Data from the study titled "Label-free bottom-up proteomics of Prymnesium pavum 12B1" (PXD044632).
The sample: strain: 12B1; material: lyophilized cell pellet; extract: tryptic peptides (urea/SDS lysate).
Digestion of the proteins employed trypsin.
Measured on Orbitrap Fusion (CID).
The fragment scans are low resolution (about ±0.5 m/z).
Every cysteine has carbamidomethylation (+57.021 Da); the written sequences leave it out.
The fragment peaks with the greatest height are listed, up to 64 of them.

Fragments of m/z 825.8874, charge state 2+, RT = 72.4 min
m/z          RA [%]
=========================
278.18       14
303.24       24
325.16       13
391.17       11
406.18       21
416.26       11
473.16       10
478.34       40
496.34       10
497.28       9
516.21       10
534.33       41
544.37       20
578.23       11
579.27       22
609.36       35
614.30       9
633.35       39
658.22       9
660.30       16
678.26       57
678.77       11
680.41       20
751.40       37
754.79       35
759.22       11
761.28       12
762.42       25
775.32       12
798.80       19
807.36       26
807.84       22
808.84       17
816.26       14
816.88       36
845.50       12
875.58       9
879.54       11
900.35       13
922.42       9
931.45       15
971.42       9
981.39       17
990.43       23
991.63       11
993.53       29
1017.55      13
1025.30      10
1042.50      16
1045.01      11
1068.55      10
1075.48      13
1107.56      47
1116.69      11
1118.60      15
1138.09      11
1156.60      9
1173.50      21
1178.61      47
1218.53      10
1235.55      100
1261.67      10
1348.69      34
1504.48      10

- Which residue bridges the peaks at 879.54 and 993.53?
  Taking the difference yields 113.99, in agreement with asparagine (N), residue mass 114.04.

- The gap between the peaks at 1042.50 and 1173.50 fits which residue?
  The residue matching the gap of 131.00 is methionine (M), residue mass 131.04.

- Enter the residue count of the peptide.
  16 residues in total.

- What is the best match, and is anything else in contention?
  AACIGANNQAAMSLMK
Chance of being right: 0.99

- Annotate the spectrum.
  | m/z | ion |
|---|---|
| 1235.55 | y12 |
| 1107.56 | y10 |
| 1178.61 | y11 |
| 478.34 | y4 |
| 751.40 | y7 |
| 816.88 | precursor-H2O^2 |
| 609.36 | y5 |
| 754.79 | y14^2 |
| 1348.69 | y13 |
| 993.53 | y9 |
| 303.24 | b3 |
| 1173.50 | b12 |
| 544.37 | b6 |
| 680.41 | y6 |
| 1042.50 | b11 |
| 278.18 | y2 |
| 900.35 | b9 |
| 879.54 | y8 |
| 416.26 | b4 |
| 391.17 | y3 |
| 473.16 | b5 |
| 516.21 | a6 |
| 971.42 | b10 |
| 1156.60 | b12-NH3 |
| 658.22 | b7 |

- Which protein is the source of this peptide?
  Proteasome subunit alpha type (AB1Y20_010952, A0AB34IQR0), residues 161 to 176.